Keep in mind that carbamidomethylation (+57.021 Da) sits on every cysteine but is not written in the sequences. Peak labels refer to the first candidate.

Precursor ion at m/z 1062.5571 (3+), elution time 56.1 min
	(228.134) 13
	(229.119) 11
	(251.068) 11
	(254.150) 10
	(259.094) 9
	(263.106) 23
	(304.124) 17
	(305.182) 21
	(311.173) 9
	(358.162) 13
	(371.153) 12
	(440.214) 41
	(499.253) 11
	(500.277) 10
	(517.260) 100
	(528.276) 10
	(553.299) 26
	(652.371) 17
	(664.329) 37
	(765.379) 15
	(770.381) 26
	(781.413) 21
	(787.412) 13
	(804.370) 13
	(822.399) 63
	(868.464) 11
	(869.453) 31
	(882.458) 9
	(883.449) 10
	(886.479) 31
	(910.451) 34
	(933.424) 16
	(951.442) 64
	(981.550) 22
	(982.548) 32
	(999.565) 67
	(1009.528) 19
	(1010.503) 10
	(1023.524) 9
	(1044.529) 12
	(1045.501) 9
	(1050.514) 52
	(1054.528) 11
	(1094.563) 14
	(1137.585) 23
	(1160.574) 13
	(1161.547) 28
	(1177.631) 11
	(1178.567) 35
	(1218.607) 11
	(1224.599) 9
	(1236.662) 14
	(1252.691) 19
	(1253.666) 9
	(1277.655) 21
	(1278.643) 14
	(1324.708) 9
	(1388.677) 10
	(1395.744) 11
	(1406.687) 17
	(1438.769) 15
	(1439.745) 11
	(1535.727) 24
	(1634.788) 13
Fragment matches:
305.182	y3
517.260	y5
664.329	y6
765.379	y7
822.399	y8
951.442	y9
1050.514	y10
1178.567	y11
1406.687	y13
1535.727	y14
1634.788	y15
787.412	b7
886.479	b8
999.565	b9
1252.691	b12
1438.769	b14
499.253	y5-H2O
933.424	y9-H2O
1161.547	y11-NH3
1388.677	y13-H2O
528.276	b5-NH3
770.381	b7-NH3
868.464	b8-H2O
869.453	b8-NH3
981.550	b9-H2O
982.548	b9-NH3
228.134	internal QV
229.119	internal VE
254.150	internal PGV
259.094	internal EE
311.173	internal PGVG
358.162	internal VEE
440.214	internal PGVGE
553.299	internal PGVGEL
Best candidate: QFLGVNQVLPGVGELVEEVQVEGTFPDGTK
Conf.: probable
Modified residues: none | Precursor mass error: +6.4 ppm | Explained intensity: 69% | Backbone bonds with an ion: 16 of 29 | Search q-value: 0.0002 | Measured neutral mass: 3184.649 Da | Order not fixed by the main ion series: Q1-Q7, P10-V12, G13-E14, E18-V19, P26-D27, G28-K30

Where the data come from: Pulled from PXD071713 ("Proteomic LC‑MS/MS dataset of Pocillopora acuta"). Sampled organism(s): Pocillopora acuta. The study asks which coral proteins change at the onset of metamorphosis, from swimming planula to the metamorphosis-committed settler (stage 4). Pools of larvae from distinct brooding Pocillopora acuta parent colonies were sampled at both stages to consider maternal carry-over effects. Conditions of this sample: material: whole larvae (pool of 10); time: planula larva. The protease here was trypsin. Acquired on Q Exactive HF with HCD.